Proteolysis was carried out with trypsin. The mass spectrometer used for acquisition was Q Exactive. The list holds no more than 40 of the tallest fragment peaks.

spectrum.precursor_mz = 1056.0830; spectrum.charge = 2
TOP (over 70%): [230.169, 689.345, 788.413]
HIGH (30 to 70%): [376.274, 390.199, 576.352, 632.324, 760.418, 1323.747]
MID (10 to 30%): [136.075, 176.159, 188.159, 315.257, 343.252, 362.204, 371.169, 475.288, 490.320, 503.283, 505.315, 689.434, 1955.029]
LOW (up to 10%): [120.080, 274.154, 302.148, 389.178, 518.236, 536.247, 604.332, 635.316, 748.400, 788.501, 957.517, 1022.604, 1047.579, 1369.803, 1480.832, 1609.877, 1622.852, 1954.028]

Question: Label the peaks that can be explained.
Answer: 376.27 = y1 +K(tmt), 505.32 = y2 +E, 576.35 = y3 +A, 689.43 = y4 +L, 788.50 = y5 +V, 1022.60 = y7 +SF, 1323.75 = y10 +PGF, 390.20 = b1 +(tmt)-C(cam), 503.28 = b2 +I, 632.32 = b3 +E, 689.35 = b4 +G, 788.41 = b5 +V, 362.20 = a1, 475.29 = a2, 604.33 = a3, 760.42 = a5, 302.15 = internal-PGF, 389.18 = internal-PGFS, 536.25 = internal-PGFSF, 635.32 = internal-PGFSFV, 120.08 = Imm-F, 230.17 = intact tag

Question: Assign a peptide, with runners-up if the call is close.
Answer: (tmt)-C(cam)IEGVPGFSFVLAEK(tmt) (prob. 99%)

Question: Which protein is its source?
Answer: Alanine--glyoxylate aminotransferase (NEMVEDRAFT_v1g170730, A7SHM7), residues 244 to 258.